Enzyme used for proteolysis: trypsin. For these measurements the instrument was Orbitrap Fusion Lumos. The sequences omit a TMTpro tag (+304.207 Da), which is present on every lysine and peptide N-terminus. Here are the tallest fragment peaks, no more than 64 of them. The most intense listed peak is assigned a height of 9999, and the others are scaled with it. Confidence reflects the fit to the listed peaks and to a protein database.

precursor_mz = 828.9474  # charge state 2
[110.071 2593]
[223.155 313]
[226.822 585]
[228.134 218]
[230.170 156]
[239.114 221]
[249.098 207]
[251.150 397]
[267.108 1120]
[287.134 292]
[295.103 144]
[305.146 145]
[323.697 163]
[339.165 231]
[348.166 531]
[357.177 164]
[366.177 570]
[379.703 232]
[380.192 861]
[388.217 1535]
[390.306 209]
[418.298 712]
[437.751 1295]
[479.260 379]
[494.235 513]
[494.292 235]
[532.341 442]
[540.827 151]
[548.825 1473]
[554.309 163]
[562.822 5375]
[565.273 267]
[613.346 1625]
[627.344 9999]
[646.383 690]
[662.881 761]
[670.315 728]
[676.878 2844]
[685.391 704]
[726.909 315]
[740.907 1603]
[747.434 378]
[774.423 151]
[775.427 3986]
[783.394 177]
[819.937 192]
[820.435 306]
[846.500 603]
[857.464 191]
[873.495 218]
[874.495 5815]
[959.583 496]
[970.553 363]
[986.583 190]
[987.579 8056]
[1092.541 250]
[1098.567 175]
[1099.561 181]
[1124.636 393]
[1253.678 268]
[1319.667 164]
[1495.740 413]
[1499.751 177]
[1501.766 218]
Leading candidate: LNNEVLHEVQAS 99%
PTMs: only the fixed ones | Formula: C65[13C]7H118N18[15N]2O24 | Precursor error: -0.1 ppm | Matched intensity: 82% | Bonds covered: 10 of 11 | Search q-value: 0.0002 | Measured neutral mass: 1655.880 Da | Order not shown by the fragments: A11-S12
Peak labels: 110.071 = H immonium; 223.155 = int LH-CO; 228.134 = int VQ; 239.114 = int HE-CO; 249.098 = int HE-H2O; 251.150 = int LH; 267.108 = int HE; 287.134 = y3-H2O; 305.146 = y3; 339.165 = int EVQ-H2O; 348.166 = int HEV-H2O; 357.177 = int EVQ; 366.177 = int HEV; 380.192 = int LHE; 390.306 = a1; 418.298 = b1; 479.260 = int EVLH; 494.235 = int HEVQ; 532.341 = b2; 554.309 = b7-NH3++; 562.822 = b7++; 627.344 = b8++; 646.383 = b3; 670.315 = y6; 676.878 = b9++; 740.907 = b10++; 747.434 = a4; 775.427 = b4; 783.394 = y7; 819.937 = precursor-H2O++; 820.435 = precursor-NH3++; 846.500 = a5; 857.464 = b5-NH3; 874.495 = b5; 959.583 = a6; 970.553 = b6-NH3; 987.579 = b6; 1124.636 = b7; 1253.678 = b8